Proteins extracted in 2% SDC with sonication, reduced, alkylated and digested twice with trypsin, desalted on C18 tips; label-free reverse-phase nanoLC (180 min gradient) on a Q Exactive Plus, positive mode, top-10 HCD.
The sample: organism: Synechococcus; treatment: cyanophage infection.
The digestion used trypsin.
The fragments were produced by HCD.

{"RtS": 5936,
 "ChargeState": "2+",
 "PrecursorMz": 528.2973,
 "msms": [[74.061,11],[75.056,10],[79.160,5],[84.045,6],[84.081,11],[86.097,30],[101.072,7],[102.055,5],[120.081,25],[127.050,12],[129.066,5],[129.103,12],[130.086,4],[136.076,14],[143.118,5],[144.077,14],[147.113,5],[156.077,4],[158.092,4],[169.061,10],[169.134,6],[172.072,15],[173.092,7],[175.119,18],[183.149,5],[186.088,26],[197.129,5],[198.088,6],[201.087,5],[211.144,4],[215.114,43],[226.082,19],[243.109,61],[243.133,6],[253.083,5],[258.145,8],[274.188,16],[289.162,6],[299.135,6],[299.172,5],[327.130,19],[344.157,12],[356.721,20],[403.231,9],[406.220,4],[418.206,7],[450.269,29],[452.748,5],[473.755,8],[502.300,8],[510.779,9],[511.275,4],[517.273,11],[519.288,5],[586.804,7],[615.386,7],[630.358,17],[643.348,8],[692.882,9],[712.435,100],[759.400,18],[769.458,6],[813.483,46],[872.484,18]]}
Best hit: (+57.02)-NATPLVEVR
Probability: 0.85
Other candidates: nothing close
Error: +2.8 ppm; Explained intensity: 56%; Bonds covered: 8 of 8; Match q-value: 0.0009; Observed mass: 1054.580 Da; Residues whose order the peaks leave open: none
Peaks accounted for:
m/z 175.119: y1
m/z 274.188: y2
m/z 403.231: y3
m/z 502.300: y4
m/z 615.386: y5
m/z 712.435: y6
m/z 356.721: y6^2
m/z 813.483: y7
m/z 172.072: b1
m/z 243.109: b2
m/z 344.157: b3
m/z 158.092: y1-NH3
m/z 226.082: b2-NH3
m/z 327.130: b3-NH3
m/z 144.077: a1
m/z 215.114: a2
m/z 519.288: p-H2O^2
m/z 173.092: int(AT)
m/z 183.149: int(PL-CO)
m/z 211.144: int(PL)
m/z 74.061: T immonium
m/z 84.045: E-H2O immonium
m/z 86.097: L/I immonium
m/z 102.055: E immonium